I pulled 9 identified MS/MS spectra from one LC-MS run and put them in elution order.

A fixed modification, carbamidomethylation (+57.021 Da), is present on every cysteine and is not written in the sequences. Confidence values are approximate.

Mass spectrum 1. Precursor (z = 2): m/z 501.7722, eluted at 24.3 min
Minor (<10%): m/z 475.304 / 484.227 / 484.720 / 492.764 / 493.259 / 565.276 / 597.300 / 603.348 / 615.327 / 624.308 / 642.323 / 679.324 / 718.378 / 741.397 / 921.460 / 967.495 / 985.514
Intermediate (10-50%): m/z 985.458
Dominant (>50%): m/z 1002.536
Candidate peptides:
- QRDELVSR (prob. 90%)
Peak identities: prec at 1002.536, prec-H2O^2 at 492.764, prec-NH3^2 at 493.259, y_6 at 718.378, b_5 at 642.323, b_6 at 741.397, y_5 at 603.348, b_5-H2O at 624.308

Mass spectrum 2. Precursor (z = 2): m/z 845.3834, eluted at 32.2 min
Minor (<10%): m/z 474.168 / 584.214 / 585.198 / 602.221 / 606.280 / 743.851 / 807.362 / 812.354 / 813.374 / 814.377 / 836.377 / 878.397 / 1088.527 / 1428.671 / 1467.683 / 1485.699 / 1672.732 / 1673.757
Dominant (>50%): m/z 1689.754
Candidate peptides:
- GM(+15.99)GPDQPIASNSTADGR (prob. 90%)
Peak identities: prec at 1689.754, y_15 at 1485.699, y_11 at 1088.527, y_9 at 878.397, b_6 at 602.221, y_8 at 807.362, y_14 at 1428.671, b_6-NH3 at 585.198, b_5 at 474.168, b_8 at 812.354, prec-H2O^2 at 836.377, prec-CH4SO^2 at 813.374, y_15-H2O at 1467.683, b_6-H2O at 584.214, y_6 at 606.280

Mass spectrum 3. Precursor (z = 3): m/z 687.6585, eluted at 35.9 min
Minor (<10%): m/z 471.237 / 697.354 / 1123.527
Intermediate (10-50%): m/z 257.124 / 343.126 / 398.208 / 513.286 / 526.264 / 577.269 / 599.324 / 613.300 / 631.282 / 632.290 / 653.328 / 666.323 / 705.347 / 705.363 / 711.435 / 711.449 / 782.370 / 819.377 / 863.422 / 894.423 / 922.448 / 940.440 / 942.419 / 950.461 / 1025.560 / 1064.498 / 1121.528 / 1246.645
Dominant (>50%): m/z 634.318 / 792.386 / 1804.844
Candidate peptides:
- NAAPATGAGASAGGGSASASDLGSR (prob. 90%)
Peak identities: y_8 at 792.386, y_22 at 1804.844, y_6 at 634.318, y_7 at 705.347, y_22-NH3^2 at 894.423, y_10 at 950.461, y_12 at 1064.498, y_9 at 863.422, y_13 at 1121.528, b_12-H2O at 922.448, b_3 at 257.124, b_10 at 782.370, b_12 at 940.440, b_6 at 526.264, y_15-H2O^2 at 631.282

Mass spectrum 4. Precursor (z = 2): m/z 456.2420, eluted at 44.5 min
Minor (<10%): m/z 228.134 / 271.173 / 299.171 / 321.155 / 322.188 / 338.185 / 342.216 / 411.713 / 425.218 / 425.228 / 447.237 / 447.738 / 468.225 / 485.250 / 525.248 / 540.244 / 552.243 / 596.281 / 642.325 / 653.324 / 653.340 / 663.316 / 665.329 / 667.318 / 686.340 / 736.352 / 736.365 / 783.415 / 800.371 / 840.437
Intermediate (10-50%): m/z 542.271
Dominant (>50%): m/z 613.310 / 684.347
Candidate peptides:
- AGVAAGFYR (prob. 99%)
Peak identities: y_6 at 684.347, y_5 at 613.310, y_4 at 542.271, y_8 at 840.437, y_7 at 783.415, y_2-NH3 at 321.155, y_3 at 485.250, y_2 at 338.185, b_4 at 299.171, y_3-NH3 at 468.225, y_4-NH3 at 525.248, y_5-NH3 at 596.281, y_6-NH3 at 667.318, b_3 at 228.134, prec-H2O^2 13C at 447.738, prec-H2O^2 at 447.237

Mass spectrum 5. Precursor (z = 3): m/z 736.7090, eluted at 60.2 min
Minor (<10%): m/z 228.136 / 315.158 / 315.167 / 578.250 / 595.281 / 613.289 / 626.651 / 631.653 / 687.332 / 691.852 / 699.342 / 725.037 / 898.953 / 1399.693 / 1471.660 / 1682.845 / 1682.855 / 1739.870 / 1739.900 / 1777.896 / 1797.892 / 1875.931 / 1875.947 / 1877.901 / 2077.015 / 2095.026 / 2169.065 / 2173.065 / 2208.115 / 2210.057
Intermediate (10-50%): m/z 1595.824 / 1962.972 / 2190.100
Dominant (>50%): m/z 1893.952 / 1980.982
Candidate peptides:
- INSPGGSPVQSGYIYDEIRR (prob. 90%)
Peak identities: y_17 at 1893.952, y_18 at 1980.982, y_18-H2O at 1962.972, y_13 at 1595.824, y_19-H2O at 2077.015, y_16^2 at 898.953, prec at 2208.115, y_19 at 2095.026, y_15 at 1739.870, b_3 at 315.167, b_18 at 1877.901, y_14 at 1682.845, y_11 at 1399.693, b_2 at 228.136, b_7 at 613.289, y_17-H2O at 1875.931, b_7-H2O at 595.281

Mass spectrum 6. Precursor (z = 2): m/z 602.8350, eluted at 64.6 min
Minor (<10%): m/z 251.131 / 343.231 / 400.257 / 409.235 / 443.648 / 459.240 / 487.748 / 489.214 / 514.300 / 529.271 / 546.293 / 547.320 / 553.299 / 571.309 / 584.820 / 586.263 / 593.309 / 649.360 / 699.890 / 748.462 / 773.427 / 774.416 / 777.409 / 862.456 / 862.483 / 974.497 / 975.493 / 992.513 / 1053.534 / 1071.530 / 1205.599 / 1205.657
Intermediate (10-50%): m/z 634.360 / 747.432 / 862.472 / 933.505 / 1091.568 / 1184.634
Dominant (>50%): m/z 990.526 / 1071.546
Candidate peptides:
- LTGADLSFGPVK (prob. 99%)
Peak identities: y_10 at 990.526, y_11 at 1091.568, y_6 at 634.360, y_7 at 747.432, y_9 at 933.505, y_8 at 862.472, y_5 at 547.320, y_4 at 400.257, y_11^2 at 546.293, b_6 at 571.309, b_6-H2O at 553.299, y_3 at 343.231

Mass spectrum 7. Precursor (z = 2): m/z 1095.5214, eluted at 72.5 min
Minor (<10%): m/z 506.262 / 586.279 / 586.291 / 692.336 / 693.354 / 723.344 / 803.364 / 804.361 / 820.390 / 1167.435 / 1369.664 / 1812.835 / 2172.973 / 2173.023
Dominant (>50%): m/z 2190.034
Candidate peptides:
- TLYQWEGYQAQVHEYFK (prob. 90%)
Peak identities: prec at 2190.034, y_14 at 1812.835, y_5 at 723.344, b_5 at 692.336, b_4 at 506.262, y_11 at 1369.664, y_4 at 586.291, b_6-NH3 at 804.361, b_6-H2O at 803.364

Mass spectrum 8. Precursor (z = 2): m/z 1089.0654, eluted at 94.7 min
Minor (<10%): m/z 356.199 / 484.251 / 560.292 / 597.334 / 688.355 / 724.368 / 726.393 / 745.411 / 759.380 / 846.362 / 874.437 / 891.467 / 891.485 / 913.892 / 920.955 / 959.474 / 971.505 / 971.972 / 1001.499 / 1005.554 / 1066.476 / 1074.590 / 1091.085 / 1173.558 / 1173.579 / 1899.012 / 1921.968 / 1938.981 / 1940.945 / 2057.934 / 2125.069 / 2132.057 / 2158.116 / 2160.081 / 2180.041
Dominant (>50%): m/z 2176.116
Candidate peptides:
- IQNQLFFIATQNAQAWQR (prob. 99%)
Peak identities: b_5 at 597.334, y_10 at 1173.579, y_4 at 560.292, y_8 at 1001.499, b_4 at 484.251, b_7-NH3 at 874.437, y_5 at 688.355, y_16-H2O^2 at 959.474, y_6 at 759.380, b_3 at 356.199, b_7 at 891.467, b_6-H2O at 726.393

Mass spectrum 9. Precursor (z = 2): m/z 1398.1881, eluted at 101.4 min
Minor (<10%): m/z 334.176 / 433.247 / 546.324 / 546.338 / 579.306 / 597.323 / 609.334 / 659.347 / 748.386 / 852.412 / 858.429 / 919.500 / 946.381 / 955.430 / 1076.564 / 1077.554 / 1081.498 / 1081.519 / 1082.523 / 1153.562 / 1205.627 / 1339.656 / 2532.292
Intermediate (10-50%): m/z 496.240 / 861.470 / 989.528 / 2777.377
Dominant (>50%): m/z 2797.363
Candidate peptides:
- VYAVISDLGASGAYYIASAADQIYADK (prob. 90%)
Peak identities: b_8 at 861.470, y_4 at 496.240, b_10 at 989.528, y_7 at 852.412, b_11 at 1076.564, b_7 at 748.386, y_10 13C at 1082.523, y_10 at 1081.519, b_4 at 433.247, y_5 at 609.334, y_26-H2O^2 at 1339.656, b_5 at 546.324, b_3 at 334.176

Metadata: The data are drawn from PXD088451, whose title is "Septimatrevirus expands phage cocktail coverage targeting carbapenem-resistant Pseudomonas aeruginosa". Enzymatic digestion was performed using trypsin. The experiment used timsTOF HT as its mass spectrometer.